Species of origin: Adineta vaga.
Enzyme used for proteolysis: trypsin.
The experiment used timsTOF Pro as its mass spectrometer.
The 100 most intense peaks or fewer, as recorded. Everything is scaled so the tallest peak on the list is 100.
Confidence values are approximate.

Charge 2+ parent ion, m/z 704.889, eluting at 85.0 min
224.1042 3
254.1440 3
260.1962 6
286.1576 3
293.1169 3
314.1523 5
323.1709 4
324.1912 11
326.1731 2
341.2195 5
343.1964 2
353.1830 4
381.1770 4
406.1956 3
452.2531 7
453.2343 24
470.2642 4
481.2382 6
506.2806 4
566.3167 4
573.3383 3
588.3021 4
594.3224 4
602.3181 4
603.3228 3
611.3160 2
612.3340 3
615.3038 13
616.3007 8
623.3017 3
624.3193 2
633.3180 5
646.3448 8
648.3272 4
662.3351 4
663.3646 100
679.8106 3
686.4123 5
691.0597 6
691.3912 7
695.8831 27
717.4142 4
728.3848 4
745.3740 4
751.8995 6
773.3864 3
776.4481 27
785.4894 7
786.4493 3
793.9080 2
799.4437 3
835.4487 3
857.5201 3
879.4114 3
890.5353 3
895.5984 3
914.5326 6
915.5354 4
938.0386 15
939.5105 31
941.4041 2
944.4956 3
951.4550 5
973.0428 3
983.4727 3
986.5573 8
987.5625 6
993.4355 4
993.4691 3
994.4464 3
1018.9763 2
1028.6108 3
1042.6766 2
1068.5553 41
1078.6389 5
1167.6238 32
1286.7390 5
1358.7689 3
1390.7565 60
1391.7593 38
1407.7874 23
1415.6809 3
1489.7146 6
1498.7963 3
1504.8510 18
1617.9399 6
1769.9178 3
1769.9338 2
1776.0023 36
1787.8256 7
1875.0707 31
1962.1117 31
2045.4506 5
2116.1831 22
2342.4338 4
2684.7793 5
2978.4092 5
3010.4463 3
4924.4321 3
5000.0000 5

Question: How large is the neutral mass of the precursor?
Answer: It is 1407.763 Da, since (m/z − 1.00728) × 2 gives that value.

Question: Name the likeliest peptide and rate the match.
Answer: QLVEYIPLFMR 99%

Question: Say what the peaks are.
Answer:
324.1912	b3-NH3
341.2195	b3
406.1956	internal EYI
452.2531	b4-H2O
453.2343	y3
470.2642	b4
566.3167	y4
615.3038	b5-H2O
633.3180	b5
646.3448	y5-NH3
663.3646	y5
695.8831	p-H2O^2+
776.4481	y6
939.5105	y7
1068.5553	y8
1167.6238	y9